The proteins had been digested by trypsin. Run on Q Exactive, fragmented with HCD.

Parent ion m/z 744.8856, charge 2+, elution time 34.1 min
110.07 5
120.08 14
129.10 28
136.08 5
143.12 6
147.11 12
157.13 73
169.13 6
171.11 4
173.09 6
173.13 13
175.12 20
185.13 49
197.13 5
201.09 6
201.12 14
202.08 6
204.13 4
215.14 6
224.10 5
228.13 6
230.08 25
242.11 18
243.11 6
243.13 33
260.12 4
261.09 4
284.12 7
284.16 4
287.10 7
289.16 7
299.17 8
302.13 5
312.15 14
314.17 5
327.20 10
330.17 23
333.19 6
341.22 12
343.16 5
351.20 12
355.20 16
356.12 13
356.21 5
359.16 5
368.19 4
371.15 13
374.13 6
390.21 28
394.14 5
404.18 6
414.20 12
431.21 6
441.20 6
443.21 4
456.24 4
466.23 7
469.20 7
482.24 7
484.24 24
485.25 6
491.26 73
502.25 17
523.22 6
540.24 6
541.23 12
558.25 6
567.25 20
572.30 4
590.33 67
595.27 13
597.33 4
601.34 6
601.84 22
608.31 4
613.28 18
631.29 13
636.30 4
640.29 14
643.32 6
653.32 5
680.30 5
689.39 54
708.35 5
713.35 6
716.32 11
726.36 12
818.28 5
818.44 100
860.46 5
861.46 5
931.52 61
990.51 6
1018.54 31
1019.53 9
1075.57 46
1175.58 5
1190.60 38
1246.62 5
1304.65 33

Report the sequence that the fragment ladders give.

The precursor at m/z 744.8856, charge 2+, has a neutral mass of 1487.757 Da.

y series, C-terminal residue first, counted from water plus a proton (19.018):
y1 175.12: +156.10 = R
y2 289.16: +114.04 = N
y3 390.21: +101.05 = T
y4 491.26: +101.05 = T
y5 590.33: +99.07 = V
y6 689.39: +99.06 = V
y7 818.44: +129.05 = E
y8 931.52: +113.08 = L/I
y9 1018.54: +87.02 = S
y10 1075.57: +57.03 = G
y11 1190.60: +115.03 = possibly D
y12 1304.65: +114.05 = N
Last y -> MH+ (whole peptide): 184.11 = a gap that fits A + L/I (order open)

Stepping through the b ions from the N-terminus, beginning from a proton (1.007):
b2 185.13: +184.12 = a gap that fits A + L/I (order open)
b3 299.17: +114.04 = N
b4 414.20: +115.03 = possibly D
b6 558.25: +144.05 = a gap that fits G + S (order open)

Combined: [184.12 Da]N[115.03 Da]GSLEVVTTNR. These steps give only the mass of each gap. Any L could be I.

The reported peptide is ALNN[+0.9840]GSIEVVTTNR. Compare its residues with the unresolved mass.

184.12 = AL (calculated 184.121)
115.03 = N[+0.9840] (calculated 115.027)
Its calculated mass is 1487.758 Da, and the precursor gives 1487.757.

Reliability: 99%
Peak assignments: 818.44 [y7], 157.13 [a2], 491.26 [y4], 590.33 [y5], 931.52 [y8], 689.39 [y6], 185.13 [b2], 1075.57 [y10], 1190.60 [y11], 243.13 [internal IE], 1304.65 [y12], 1018.54 [y9], 390.21 [y3], 230.08 [internal NN[+0.9840]], 330.17 [internal SIE], 175.12 [y1], 201.12 [internal SI], 312.15 [internal SIE-H2O], 173.13 [internal SI-CO], 414.20 [b4], 541.23 [b6-NH3], 299.17 [b3], 289.16 [y2], 287.10 [internal NN[+0.9840]G], 540.24 [b6-H2O], 228.13 [internal LN], 215.14 [internal IE-CO], 202.08 [internal NN[+0.9840]-CO], 558.25 [b6], 374.13 [internal NN[+0.9840]GS], 653.32 [b7-H2O], 343.16 [internal LNN[+0.9840]]